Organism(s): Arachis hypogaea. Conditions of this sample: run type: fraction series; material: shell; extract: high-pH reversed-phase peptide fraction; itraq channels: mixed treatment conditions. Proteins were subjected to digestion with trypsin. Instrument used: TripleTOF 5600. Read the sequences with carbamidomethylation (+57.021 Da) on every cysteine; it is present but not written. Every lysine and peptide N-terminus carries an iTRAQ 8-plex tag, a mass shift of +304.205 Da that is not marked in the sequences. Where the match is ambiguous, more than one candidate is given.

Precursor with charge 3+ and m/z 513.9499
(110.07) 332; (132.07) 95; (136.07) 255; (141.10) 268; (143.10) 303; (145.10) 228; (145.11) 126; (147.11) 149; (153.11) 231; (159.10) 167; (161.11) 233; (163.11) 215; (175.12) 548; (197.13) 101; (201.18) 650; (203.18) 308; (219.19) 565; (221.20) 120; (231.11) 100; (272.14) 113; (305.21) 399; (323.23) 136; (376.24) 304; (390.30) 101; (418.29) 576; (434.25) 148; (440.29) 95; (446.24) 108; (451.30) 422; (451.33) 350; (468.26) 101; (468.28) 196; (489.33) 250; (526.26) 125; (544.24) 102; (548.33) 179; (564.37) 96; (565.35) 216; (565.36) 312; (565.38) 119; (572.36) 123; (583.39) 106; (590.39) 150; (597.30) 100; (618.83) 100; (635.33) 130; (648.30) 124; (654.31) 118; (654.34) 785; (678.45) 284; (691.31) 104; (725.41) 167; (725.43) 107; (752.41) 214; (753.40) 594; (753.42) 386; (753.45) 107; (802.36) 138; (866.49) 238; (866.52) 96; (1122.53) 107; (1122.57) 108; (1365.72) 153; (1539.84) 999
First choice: IATLEFDRDR
How sure: firm
Modifications: only the fixed ones | Molecular formula: C60[13C]7H110N19[15N]O21 | Calculated mass: 1538.8360 Da | Matched intensity: 20% | Backbone bonds with an ion: 5 of 9 | Precursor neutral mass: 1538.828 Da | Order taken from the database: L4-D7, R8-D9
Peak assignments:
| m/z | ion |
|---|---|
| 175.12 | y1 |
| 272.14 | y2-H2O |
| 305.21 | cleaved tag |
| 390.30 | a1 |
| 418.29 | b1 |
| 446.24 | y3 |
| 489.33 | b2 |
| 526.26 | y8 2+ |
| 544.24 | y4-NH3 |
| 572.36 | b3-H2O |
| 590.39 | b3 |
| 691.31 | y5-NH3 |
| 1122.57 | y9 |
| 1365.72 | b9 |